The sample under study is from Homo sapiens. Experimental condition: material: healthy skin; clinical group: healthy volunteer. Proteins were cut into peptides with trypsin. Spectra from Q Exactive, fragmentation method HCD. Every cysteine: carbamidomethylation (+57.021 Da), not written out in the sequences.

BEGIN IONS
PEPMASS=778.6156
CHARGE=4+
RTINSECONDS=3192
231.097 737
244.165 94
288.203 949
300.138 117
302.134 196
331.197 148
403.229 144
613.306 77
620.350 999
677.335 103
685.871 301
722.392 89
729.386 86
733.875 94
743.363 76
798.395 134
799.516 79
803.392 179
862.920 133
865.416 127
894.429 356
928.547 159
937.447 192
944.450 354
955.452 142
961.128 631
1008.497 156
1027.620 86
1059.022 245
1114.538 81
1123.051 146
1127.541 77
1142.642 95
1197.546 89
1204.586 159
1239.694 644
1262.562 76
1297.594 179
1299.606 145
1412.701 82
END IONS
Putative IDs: {"TEAESWYQTKYEELQQTAGRHGDDLR": "high, 99%"}
Mods: none
Formula: C133H199N39O48
Calculated mass: 3110.4330 Da
Precursor mass error: +0.1 ppm
Intensity explained: 59%
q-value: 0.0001
Protein: Keratin, type II cytoskeletal 5 (KRT5, P13647)
Protein positions: 355-380
Protein's organism: Homo sapiens
Observed mass: 3110.433 Da
Order taken from the database: T1-E2, S5-W6, Q16-G22, L25-R26
Ion assignments: 231.10 (b(2)); 288.20 (y(2)); 302.13 (b(3)); 403.23 (y(3)); 613.31 (y(11)++); 677.34 (y(12)++); 733.88 (y(13)++); 798.40 (y(14)++); 803.39 (y(20)+++); 862.92 (y(15)++); 894.43 (y(22)+++); 937.45 (y(23)+++); 944.45 (y(16)++); 961.13 (y(24)+++); 1008.50 (y(17)++); 1059.02 (y(18)++); 1114.54 (y(19)-NH3++); 1123.05 (y(19)++); 1204.59 (y(20)++); 1297.59 (b(22)++)
Apparently also in the isolation window: VSMPDVELNLKSPK, charge 2, m/z 778.92; its peaks: 244.17 (y(2)); 331.20 (y(3)); 928.55 (y(8)); 1027.62 (y(9)); 1142.64 (y(10)); 1239.69 (y(11))